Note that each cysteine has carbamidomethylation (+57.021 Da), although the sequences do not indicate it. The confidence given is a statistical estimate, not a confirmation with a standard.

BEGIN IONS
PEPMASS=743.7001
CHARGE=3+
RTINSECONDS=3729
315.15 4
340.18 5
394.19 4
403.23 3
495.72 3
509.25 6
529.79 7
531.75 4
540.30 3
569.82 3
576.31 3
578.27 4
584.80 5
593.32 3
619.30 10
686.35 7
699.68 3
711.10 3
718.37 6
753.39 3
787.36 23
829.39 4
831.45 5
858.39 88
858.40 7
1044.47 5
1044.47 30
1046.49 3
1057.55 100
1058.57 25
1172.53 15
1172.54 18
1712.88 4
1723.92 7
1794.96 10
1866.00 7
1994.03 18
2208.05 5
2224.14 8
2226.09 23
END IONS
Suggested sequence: REDVDTAAWQPELVTDAQGK
ID confidence: probable, 90%
Mods: none; Molecular formula: C95H149N27O35; Monoisotopic mass: 2228.0709 Da; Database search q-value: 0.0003; Precursor neutral mass: 2228.078 Da
Fragment annotation: 315.15 -> internal WQ | 340.18 -> internal PEL | 394.19 -> b7++ | 403.23 -> y4 | 584.80 -> y11-NH3++ | 593.32 -> y11++ | 619.30 -> y6 | 686.35 -> y12++ | 718.37 -> y7 | 787.36 -> b7 | 831.45 -> y8 | 858.39 -> b8 | 1044.47 -> b9 | 1057.55 -> y10 | 1172.54 -> b10

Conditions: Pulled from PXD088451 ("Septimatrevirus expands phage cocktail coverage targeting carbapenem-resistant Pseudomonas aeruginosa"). The proteins were cleaved with trypsin. Mass spectrometer: timsTOF HT.